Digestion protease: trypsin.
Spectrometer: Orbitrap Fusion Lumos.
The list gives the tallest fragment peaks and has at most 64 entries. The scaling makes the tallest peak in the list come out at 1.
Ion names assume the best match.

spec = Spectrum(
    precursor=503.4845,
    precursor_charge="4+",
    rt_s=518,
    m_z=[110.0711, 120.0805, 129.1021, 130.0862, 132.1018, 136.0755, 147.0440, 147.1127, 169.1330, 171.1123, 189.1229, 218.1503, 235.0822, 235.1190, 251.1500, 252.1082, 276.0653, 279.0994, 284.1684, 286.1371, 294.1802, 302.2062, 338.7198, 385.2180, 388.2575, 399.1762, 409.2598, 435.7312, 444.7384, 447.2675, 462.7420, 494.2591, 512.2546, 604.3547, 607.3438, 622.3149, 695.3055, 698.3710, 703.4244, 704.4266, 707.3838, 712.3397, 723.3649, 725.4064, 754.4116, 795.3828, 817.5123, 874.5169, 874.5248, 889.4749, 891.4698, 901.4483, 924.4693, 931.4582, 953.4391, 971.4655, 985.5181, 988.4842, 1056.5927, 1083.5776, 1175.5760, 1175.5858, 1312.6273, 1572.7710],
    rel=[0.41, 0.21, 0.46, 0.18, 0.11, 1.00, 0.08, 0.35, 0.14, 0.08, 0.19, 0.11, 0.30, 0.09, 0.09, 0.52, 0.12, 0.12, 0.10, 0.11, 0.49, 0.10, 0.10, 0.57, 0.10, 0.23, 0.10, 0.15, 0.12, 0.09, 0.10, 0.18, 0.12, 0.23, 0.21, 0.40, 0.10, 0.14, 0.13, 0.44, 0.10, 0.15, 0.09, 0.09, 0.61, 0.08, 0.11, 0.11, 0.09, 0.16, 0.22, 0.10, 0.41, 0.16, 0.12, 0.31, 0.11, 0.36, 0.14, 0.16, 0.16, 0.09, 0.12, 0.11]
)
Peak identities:
147.11  y1 +K
622.31  y5
723.36  y6 +T
931.46  y8 +HA
1175.59  y10 +PF
1312.63  y11 +H
1572.77  y13 +FL
279.10  b2 +YD
695.31  b11 2+
129.10  y1-H2O
130.09  y1-NH3
110.07  imm. H
120.08  imm. F
136.08  imm. Y
Possible sequences:
1. YDC[Carbamidomethyl]FLHPFHATPNTYK: secure, 99%
Molecular formula: C94H127N23O25S
Mass error: -0.3 ppm
Cleavages seen: 8 of 15
Residues the ladder does not order: Y1-D2, F4-L5, P7-F8, H9-A10, P12-Y15